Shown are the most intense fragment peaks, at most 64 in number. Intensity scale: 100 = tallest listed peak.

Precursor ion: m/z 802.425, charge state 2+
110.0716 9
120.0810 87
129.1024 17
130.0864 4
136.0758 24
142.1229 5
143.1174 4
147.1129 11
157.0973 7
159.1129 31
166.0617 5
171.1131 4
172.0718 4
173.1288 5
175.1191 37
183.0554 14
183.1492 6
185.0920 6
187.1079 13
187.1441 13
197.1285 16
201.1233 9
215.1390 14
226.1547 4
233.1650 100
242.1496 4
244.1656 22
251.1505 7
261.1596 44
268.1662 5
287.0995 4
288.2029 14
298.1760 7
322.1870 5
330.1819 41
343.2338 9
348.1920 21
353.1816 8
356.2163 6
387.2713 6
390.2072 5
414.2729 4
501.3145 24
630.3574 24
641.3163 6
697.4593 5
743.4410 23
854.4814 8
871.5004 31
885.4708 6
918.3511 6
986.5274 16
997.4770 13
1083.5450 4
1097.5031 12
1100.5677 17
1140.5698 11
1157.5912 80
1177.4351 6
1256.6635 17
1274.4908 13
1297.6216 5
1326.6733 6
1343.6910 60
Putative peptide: FISVGNDQLENVIR
Conf.: confident, 99%
Formula: C70H114N20O23
Monoisotopic mass: 1602.8366 Da
Matched intensity: 73%
Protein: Nucleoporin NUP188 (LOC118272324, A0A9R0EM54)
Order not fixed by the main ion series: F1-I2
Fragment annotation: 175.1191: y1, 288.2029: y2, 387.2713: y3, 501.3145: y4, 630.3574: y5, 743.4410: y6, 871.5004: y7, 986.5274: y8, 1100.5677: y9, 1157.5912: y10, 1256.6635: y11, 1343.6910: y12, 261.1596: b2, 348.1920: b3, 854.4814: y7-NH3, 1083.5450: y9-NH3, 1140.5698: y10-NH3, 1326.6733: y12-NH3, 330.1819: b3-H2O, 233.1650: a2, 129.1024: internal VG-CO, 157.0973: internal VG, 159.1129: internal SV-CO, 172.0718: internal GN, 173.1288: internal IS-CO, 187.1079: internal SV, 201.1233: internal IS, 242.1496: internal QL, 287.0995: internal GND, 120.0810: Imm-F

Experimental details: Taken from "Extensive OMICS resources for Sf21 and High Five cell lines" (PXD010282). Organisms in this study: Spodoptera frugiperda and Trichoplusia ni. Sample details: strain: Sf21; material: cells; extract: tryptic peptides, high pH reversed-phase prefractionated; method: MaxQuant Andromeda peak list, HCD FTMS. The digestion used trypsin. Processing: isotope clusters collapsed and converted to charge 1; other peaks left as measured.